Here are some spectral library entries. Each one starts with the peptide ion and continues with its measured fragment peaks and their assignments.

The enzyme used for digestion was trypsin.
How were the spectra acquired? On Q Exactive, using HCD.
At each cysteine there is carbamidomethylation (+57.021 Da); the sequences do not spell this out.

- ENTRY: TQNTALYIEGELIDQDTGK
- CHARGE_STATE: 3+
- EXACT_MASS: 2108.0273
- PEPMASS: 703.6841
MZ	norm. int.	Ion
110.072	12
120.081	74
129.102	8	y1-H2O
136.076	32	immonium Y
147.113	4	y1
157.134	4
158.093	8
160.042	7
166.086	51
169.097	5
175.119	17
176.106	6
177.102	5
183.112	4
183.149	5
186.087	10
186.124	6	y2-H2O
187.071	7
199.180	7
204.134	6	y2
207.887	5
207.916	5
207.938	4
214.118	24
215.139	4
216.097	4
221.128	100
226.119	4
227.174	5
228.134	7
237.123	12
243.109	6
243.134	6
249.123	18
249.157	5
257.122	4
277.154	5
298.103	5
300.154	5
305.183	13	y3
306.145	16
316.114	4
344.153	5	b3
353.114	6
383.198	6
397.106	5
400.228	21
420.209	5	y4
456.709	4
457.240	5
498.234	6	b5-H2O
513.312	11
521.252	5
528.745	4
531.241	9	y5-NH3
548.262	12	y5
556.279	6
556.770	11
570.259	5
579.268	7
584.355	19
611.308	8	b6-H2O
626.805	6
627.306	8
629.322	9	b6
635.813	10
652.800	5
663.292	29	y6
692.349	8
694.319	8
697.436	18
727.867	5
749.378	5
751.361	4
756.374	5
756.880	5
757.355	5
759.865	9
760.370	11
774.364	8	b7-H2O
776.375	27	y7
792.391	6	b7
796.362	5
810.523	5
813.387	14
813.900	5
816.409	7
822.370	7
849.446	5
851.926	5
889.460	8	y8
922.945	4
924.557	6
925.558	9
928.456	5
937.461	6
1056.485	4
1075.517	15	y10
1107.557	7
1109.574	6
Estimated confidence: 98%

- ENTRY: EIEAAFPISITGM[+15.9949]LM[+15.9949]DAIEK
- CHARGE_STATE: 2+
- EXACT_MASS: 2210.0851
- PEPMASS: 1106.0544
MZ	norm. int.	Ion
120.081	48	immonium F
129.102	11	y1-H2O
130.086	7	y1-NH3
143.082	8
147.113	15	y1
183.149	34
191.118	8
197.128	26
201.087	55
201.122	7
211.144	18
215.139	42	a2
217.135	7
219.112	9
225.123	36	b2-H2O
226.121	9
243.108	19
243.134	37	b2
245.129	20
254.113	10	internal EAA-H2O
258.145	16	y2-H2O
269.150	7
272.123	45	internal EAA
276.156	15	y2
277.117	24
280.165	11	internal PIS-H2O
290.149	7	internal AAF
298.176	17	internal PIS
314.170	35	internal IEA
316.167	15	internal AFP
340.186	12
348.154	17
354.165	53	b3-H2O
356.192	17
358.212	12	internal FPI
372.176	36	b3
374.171	8
383.153	16
385.206	19	internal IEAA
389.239	9	y3
390.202	10
391.198	11
393.250	10
398.191	10
401.167	56
413.204	10
419.192	34	internal EAAF
425.201	73	b4-H2O
443.213	48	b4
455.261	13
460.276	18	y4
469.230	22
474.222	13
486.255	25	a5
496.240	38	b5-H2O
503.215	8
504.282	7
512.307	10	internal PISIT
514.250	77	b5
524.285	10
530.224	11
532.274	11
545.261	24
548.233	30
575.306	14	y5
590.281	10
616.297	19
633.321	10	a6
658.337	10	y6-CH4SO
661.319	25	b6
689.329	22
722.334	9	y6
743.893	9	y14-CH4SO²⁺
775.894	14	y14²⁺
803.359	15
835.417	11	y7
849.422	8	y15²⁺
902.435	8
975.477	22	y9-CH4SO
1012.534	11
1027.511	8
1039.470	23	y9
1076.526	35	y10-CH4SO
1088.519	15
1125.599	8
1140.516	31	y10
1189.604	12	y11-CH4SO
1201.603	10
1212.627	13
1253.594	9	y11
1276.641	35	y12-CH4SO
1340.648	34	y12
1422.784	45
1460.766	27
1468.753	8
1486.781	100	y14-CH4SO
1550.776	61	y14
1633.829	10
1634.833	12
1697.800	8
Estimated confidence: 99%

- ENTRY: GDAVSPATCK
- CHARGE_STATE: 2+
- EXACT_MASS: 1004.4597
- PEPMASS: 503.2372
MZ	norm. int.	Ion
110.071	4
112.087	3
127.050	4
129.102	13	y1-H2O
130.086	6	y1-NH3
133.060	2
136.075	3
139.050	2
143.118	8
145.061	3	a2
147.113	16	y1
149.045	15
157.097	2
158.092	5
159.076	2
159.099	2
167.055	50
168.056	2
169.096	2
171.112	3
173.055	8	b2
175.119	27
185.092	2
187.071	3
187.107	2
198.087	4
201.122	3
201.159	3
208.484	2
216.098	6	a3
221.084	4
226.082	3	b3-H2O
226.118	2
228.170	3
239.094	15
240.134	16	internal AVS-H2O
244.092	27	b3
244.128	2
244.165	2
246.181	10
252.134	2	internal PAT-H2O
258.108	5
258.144	18	internal AVS
260.087	3
260.197	4
262.085	2
269.124	2
270.145	2	internal PAT
270.218	2
271.175	3
272.176	3
273.174	2
274.187	8
281.051	8
286.148	6
288.202	19
288.643	3	y5²⁺
289.135	2	y2-H2O
297.155	8
299.061	100
300.190	2
303.175	4
307.143	11	y2
311.171	2
311.208	2
313.113	2
315.165	3	a4
325.150	1	b4-H2O
326.966	2
329.180	2
329.218	5
331.126	2
339.166	2
341.018	2
343.158	2	b4
344.975	29
357.170	4
357.213	3
359.027	19
359.264	2
373.181	4	y7-NH3²⁺
394.176	2
408.190	11	y3
415.035	23
430.179	2
442.277	2
449.219	2
479.227	4	y4
485.284	6
486.267	8
487.248	2
517.202	2
558.271	2	y5-H2O
576.280	20	y5
627.293	2
645.301	4	y6-H2O
663.312	28	y6
762.379	4	y7
833.417	2	y8
867.370	2
Estimated confidence: 99%

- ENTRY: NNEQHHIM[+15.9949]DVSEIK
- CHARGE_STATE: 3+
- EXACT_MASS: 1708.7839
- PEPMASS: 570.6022
MZ	norm. int.	Ion
110.071	83	immonium H
129.102	98	y1-H2O
130.086	63	y1-NH3
136.075	33
142.061	8
147.113	100	y1
156.077	8
158.092	11
167.044	8
167.081	14
175.119	51
184.072	31
186.124	11
194.093	10
195.076	40
208.576	8
212.067	23	b2-NH3
212.103	9
216.098	10
217.081	13
218.150	19
229.093	24	b2
242.185	10	y2-H2O
244.166	14
249.099	8
258.090	13
259.071	35
259.141	19
260.197	76	y2
265.119	16
275.125	12
276.101	21
276.135	23
277.111	17
277.142	9
278.122	15
293.113	17
294.146	15
308.172	12
319.140	9
324.136	8
341.111	12	b3-NH3
351.090	7
353.183	19
358.138	11	b3
360.142	8
382.141	10
385.219	8
386.152	8
387.140	11
388.134	29
396.170	25
397.215	10
400.143	14
415.205	8
424.162	24
442.180	17
447.236	7
467.227	12	y8-NH3²⁺
471.195	7
472.189	22
476.271	20	y4
479.727	9
488.235	40
489.223	10
516.204	10
530.247	8
535.915	8
542.692	8
544.277	13	y9²⁺
552.232	83
553.224	31
559.723	14	b9-NH3²⁺
568.238	23	b9²⁺
572.348	31
575.341	16	y5
581.310	14
595.257	11	a5
603.768	15
609.255	8	b10-NH3²⁺
612.808	14	y10²⁺
623.263	10	b5
636.328	9
643.764	7
652.275	14	b11-H2O²⁺
668.328	8	y11-NH3²⁺
690.368	10	y6
718.375	9
732.356	8	y12-H2O²⁺
744.331	11
760.322	8	b6
771.363	8
773.402	21	y7-CH4SO
804.371	8
828.349	8
837.407	11	y7
847.411	19
863.393	8
886.488	9	y8-CH4SO
1023.555	8	y9-CH4SO
Estimated confidence: 99%

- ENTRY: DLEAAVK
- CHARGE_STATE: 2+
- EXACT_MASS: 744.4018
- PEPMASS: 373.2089
MZ	norm. int.	Ion
112.087	1
115.050	3
115.086	2
120.081	2
129.065	2
129.102	13	y1-H2O
130.086	10	y1-NH3
138.091	2
141.065	6
141.102	6
143.081	3
143.117	3
147.099	1
147.113	22	y1
155.081	1
155.118	2
156.101	4
157.134	2
158.092	2
159.076	1
171.112	2
173.092	1
173.128	9
175.118	7
183.112	9
184.096	2
186.087	10
197.129	2
201.087	5
201.123	100	a2
207.770	1
211.107	1	b2-H2O
212.103	1
215.138	2
226.117	4
228.169	2	y2-H2O
229.117	9	b2
242.112	1
243.134	1
246.180	13	y2
254.113	4	internal EAA-H2O
254.147	1
257.125	2
261.155	1
267.000	1
268.976	4
270.975	3
271.176	2
272.123	18	internal EAA
272.157	2
285.009	32
285.166	1
287.007	21
288.203	2
301.061	2
303.020	3
305.018	1
317.174	6
317.216	7	y3
317.669	1
320.685	2
323.123	1
325.186	5
332.192	2
338.929	1
343.195	4
355.069	65
357.067	16
371.191	2	internal EAAV
375.079	1
375.233	12
388.254	15	y4
407.228	1
431.261	2
472.274	1
488.319	12
499.286	11	y5-H2O
517.298	30	y5
536.274	2
544.346	2
559.356	10
569.328	4
630.388	3	y6
633.329	4
Estimated confidence: 98%